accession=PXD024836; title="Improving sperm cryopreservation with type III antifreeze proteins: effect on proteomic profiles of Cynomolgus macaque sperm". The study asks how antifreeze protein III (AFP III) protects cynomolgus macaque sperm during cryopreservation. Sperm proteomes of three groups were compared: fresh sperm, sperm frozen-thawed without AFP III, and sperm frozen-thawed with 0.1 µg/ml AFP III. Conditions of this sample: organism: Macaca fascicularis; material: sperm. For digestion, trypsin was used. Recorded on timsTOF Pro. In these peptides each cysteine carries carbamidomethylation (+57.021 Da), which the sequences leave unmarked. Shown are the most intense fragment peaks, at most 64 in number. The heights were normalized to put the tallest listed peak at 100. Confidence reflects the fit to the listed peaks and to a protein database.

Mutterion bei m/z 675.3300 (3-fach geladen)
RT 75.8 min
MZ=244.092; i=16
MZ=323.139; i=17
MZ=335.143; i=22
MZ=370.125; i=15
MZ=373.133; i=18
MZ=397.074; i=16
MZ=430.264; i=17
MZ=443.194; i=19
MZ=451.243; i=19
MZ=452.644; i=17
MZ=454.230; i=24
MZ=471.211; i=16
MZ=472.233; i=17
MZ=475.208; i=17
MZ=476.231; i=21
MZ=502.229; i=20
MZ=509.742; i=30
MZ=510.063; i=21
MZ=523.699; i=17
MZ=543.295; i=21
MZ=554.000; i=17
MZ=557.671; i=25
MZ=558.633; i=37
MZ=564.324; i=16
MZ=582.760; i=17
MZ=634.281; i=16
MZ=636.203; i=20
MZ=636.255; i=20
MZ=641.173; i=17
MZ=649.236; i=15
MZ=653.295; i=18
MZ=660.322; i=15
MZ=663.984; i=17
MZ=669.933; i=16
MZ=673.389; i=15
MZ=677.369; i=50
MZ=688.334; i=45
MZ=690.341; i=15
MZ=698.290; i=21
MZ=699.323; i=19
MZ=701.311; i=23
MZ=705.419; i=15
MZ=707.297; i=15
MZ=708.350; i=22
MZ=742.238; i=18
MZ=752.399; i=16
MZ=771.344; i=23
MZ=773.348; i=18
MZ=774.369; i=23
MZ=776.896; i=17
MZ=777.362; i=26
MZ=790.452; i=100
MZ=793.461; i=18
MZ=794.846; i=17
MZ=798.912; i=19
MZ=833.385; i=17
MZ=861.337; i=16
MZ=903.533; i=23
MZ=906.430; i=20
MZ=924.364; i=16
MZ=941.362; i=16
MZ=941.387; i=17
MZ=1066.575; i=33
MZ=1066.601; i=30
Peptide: NLNEETQEYILNLFQR (confidence 0.90)
Modified residues: none
Mass error: -16.2 ppm
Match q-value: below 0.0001
Explained peaks: [(677.369, "y5"), (790.452, "y6"), (903.533, "y7"), (1066.601, "y8"), (471.211, "b4"), (701.311, "b6"), (941.387, "b8-NH3")]